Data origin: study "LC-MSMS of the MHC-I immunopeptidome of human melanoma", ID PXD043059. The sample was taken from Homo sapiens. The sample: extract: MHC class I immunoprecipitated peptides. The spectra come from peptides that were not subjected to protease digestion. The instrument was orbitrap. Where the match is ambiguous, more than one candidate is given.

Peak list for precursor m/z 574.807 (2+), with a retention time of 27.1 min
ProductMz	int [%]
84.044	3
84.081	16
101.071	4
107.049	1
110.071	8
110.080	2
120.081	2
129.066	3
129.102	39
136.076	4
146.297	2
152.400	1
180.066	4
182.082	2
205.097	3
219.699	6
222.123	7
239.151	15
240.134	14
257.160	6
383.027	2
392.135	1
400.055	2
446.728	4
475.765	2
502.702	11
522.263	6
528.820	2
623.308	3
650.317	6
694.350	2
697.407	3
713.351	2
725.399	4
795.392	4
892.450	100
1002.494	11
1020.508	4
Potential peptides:
* KQPTATPRSY	0.99
Modified residues: none
Elemental formula: C50H81N15O16
Calculated monoisotopic mass: 1147.5986 Da
Share of listed intensity explained: 64%
Bond coverage: 7 of 9
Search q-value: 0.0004
Organism: Homo sapiens
Measured neutral mass: 1147.599 Da
Fragment annotation:
mz,ion
84.044,Imm-Q-NH3
84.081,Imm-K-NH3
101.071,Imm-Q
136.076,Imm-Y
182.082,y1
239.151,b2-H2O
240.134,b2-NH3
257.160,b2
446.728,y8++
522.263,y4
623.308,y5
694.350,y6
795.392,y7
892.450,y8
1002.494,y9-H2O
1020.508,y9